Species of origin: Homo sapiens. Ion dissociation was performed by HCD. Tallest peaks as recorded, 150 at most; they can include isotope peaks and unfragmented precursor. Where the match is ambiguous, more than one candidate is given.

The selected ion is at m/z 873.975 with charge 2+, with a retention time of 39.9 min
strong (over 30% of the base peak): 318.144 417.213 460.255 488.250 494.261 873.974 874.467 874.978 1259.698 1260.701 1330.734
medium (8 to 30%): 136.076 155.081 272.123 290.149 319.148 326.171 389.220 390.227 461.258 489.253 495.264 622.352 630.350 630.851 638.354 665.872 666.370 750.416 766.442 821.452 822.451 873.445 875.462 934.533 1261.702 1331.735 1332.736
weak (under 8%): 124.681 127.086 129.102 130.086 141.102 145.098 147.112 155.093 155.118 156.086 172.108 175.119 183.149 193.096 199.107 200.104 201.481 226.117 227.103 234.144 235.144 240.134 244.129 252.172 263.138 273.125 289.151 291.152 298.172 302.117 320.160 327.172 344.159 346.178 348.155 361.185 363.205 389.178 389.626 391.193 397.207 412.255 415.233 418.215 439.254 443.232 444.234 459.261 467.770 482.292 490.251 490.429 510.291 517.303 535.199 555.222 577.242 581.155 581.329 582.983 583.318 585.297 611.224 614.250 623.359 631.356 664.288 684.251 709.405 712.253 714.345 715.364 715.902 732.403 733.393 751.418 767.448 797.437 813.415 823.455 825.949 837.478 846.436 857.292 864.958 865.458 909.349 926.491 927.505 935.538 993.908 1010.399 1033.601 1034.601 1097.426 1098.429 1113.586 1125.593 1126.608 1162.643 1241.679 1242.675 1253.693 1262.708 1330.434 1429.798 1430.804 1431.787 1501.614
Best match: PGYVAPEVLAQKPYSK
How sure: confident, 99%
Runners-up: none in contention
Calculated mass: 1745.9352 Da | Share of listed intensity explained: 72% | Order taken from the database: P1-G2
Marked peaks: 127.086 a2 | 129.102 y1-H2O | 130.086 y1-NH3 | 136.076 immonium Y | 147.112 y1 | 155.081 b2 | 156.086 b2 iso1 | 172.108 internal AQ-CO | 199.107 internal PE-CO | 200.104 internal AQ | 227.103 internal PE | 234.144 y2 | 235.144 internal YV-CO | 263.138 internal YV | 290.149 a3 | 291.152 a3 iso1 | 318.144 b3 | 319.148 b3 iso1 | 320.160 internal GYV | 326.171 internal PEV | 327.172 internal PEV iso1 | 348.155 internal PYS | 389.220 a4 | 390.227 a4 iso1 | 397.207 y3 | 412.255 internal VLAQ | 417.213 b4 | 418.215 b4 iso1 | 439.254 internal PEVL | 459.261 y8-NH3^2 | 460.255 a5 | 461.258 a5 iso1 | 467.770 y8^2 | 488.250 b5 | 489.253 b5 iso1 | 494.261 y4 | 495.264 y4 iso1 | 510.291 internal PEVLA | 517.303 y9^2 | 585.297 b6 | 622.352 y5 | 623.359 y5 iso1 | 630.350 y11^2 | 630.851 y11^2 iso1 | 631.356 y11^2 iso2 | 665.872 y12^2 | 666.370 y12^2 iso1 | 714.345 b7 | 732.403 y6-H2O | 733.393 y6-NH3 | 750.416 y6 | 751.418 y6 iso1 | 813.415 b8 | 821.452 y7 | 822.451 y7 iso1 | 823.455 y7 iso2 | 865.458 parent-NH3^2 | 873.974 parent^2 | 926.491 b9 | 934.533 y8 | 935.538 y8 iso1 | 1033.601 y9 | 1034.601 y9 iso1 | 1125.593 b11 | 1162.643 y10 | 1241.679 y11-H2O | 1242.675 y11-NH3 | 1253.693 b12 | 1259.698 y11 | 1260.701 y11 iso1 | 1261.702 y11 iso2 | 1262.708 y11 iso3 | 1330.734 y12 | 1331.735 y12 iso1 | 1332.736 y12 iso2 | 1429.798 y13 | 1430.804 y13 iso1